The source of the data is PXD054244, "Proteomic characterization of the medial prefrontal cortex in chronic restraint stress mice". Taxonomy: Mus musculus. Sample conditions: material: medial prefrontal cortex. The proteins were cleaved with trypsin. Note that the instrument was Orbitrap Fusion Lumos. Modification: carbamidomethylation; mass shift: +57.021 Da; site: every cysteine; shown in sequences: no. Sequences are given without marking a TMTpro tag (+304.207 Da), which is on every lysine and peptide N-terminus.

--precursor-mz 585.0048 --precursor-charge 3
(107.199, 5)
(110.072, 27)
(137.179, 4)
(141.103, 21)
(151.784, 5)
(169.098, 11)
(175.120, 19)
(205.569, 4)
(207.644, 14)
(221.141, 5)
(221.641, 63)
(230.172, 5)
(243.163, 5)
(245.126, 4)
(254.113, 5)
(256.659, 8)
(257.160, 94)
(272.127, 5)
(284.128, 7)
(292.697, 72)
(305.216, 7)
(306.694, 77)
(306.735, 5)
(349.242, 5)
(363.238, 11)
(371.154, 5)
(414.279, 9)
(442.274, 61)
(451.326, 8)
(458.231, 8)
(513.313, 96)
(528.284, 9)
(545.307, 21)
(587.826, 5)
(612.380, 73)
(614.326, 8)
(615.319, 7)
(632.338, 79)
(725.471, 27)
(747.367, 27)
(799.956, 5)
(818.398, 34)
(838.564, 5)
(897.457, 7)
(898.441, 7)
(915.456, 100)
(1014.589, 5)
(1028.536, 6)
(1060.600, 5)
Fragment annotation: 110.072 -> immonium H, 141.103 -> int(PA-28), 169.098 -> int(PA), 175.120 -> y1, 221.641 -> b1^2, 245.126 -> y2-17, 254.113 -> int(SPS-18), 257.160 -> b2^2, 272.127 -> int(SPS), 284.128 -> int(PAD), 305.216 -> whole tag, 306.694 -> b3^2, 363.238 -> b4^2, 414.279 -> a1, 442.274 -> b1, 458.231 -> y9^2, 513.313 -> b2, 528.284 -> y5-17, 545.307 -> y5, 612.380 -> b3, 614.326 -> y6-18, 632.338 -> y6, 725.471 -> b4, 747.367 -> y7, 818.398 -> y8, 915.456 -> y9, 1028.536 -> y10
Assignment: HAVLLPADSPSVSR (99%)
PTMs: only the fixed ones
Theoretical neutral mass: 1751.9855 Da
Mass error: +4.0 ppm
Share of listed intensity explained: 82%
Bonds covered: 10 of 13
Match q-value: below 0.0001
Organism: Mus musculus
Measured neutral mass: 1751.993 Da
Residues whose order the peaks leave open: P10-S13